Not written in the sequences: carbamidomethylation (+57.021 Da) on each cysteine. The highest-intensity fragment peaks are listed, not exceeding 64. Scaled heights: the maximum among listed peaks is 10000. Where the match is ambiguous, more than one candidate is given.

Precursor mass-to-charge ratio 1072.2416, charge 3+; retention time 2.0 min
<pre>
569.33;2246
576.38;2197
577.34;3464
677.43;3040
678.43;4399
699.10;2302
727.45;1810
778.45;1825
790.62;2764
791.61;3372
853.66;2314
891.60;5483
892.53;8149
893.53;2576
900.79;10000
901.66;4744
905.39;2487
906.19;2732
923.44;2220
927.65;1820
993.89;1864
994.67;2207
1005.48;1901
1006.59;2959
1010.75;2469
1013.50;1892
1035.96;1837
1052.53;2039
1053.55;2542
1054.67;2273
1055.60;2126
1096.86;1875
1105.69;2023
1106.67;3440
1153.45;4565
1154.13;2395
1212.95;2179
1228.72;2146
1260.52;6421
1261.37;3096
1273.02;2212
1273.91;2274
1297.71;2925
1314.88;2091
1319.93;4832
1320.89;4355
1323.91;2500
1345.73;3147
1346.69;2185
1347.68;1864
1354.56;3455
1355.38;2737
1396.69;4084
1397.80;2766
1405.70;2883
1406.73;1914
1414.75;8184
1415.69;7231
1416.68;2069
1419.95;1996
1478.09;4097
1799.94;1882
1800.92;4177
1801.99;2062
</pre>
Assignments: y_5 = 577.34; y_6 +T = 678.43; y_7 +L = 791.61; y_8 +T = 892.53; y_9 +L = 1005.48; y_10 +T = 1106.67; y_13 +GEL = 1405.70; y_17 = 1800.92; y_17^2 = 900.79; y_26^2 = 1323.91; b_6 = 569.33; b_8 +TG = 727.45; b_10 +PV = 923.44; b_11 +A = 994.67; b_13 +AY = 1228.72; b_15 +SV = 1414.75; b_23^2 = 1105.69; b_25^2 +LT = 1212.95; b_27^2 +LT = 1319.93; y_26-H2O^2 = 1314.88; b_14-H2O = 1297.71; b_23-H2O^2 = 1096.86; b_24-H2O^2 = 1153.45; b_26-H2O^2 = 1260.52; b_28-H2O^2 = 1354.56; b_19^2 or b_10-H2O = 905.39; y_8 iso1 = 893.53; y_13 iso1 = 1406.73; b_15 iso1 = 1415.69; y_17 iso1 = 1801.99
Shortlist:
#1 LDVAGITGPVAAYSVPANIGELTLTLTSEVN[Deamidated]K - 70%
#2 another sequence or form - 30%
Precursor neutral mass: 3213.703 Da

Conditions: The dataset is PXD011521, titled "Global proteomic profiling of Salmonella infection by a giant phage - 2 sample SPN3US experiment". enzyme=trypsin. Instrument of acquisition: LTQ Orbitrap Velos. Expect fragment mass errors of up to 0.5 m/z.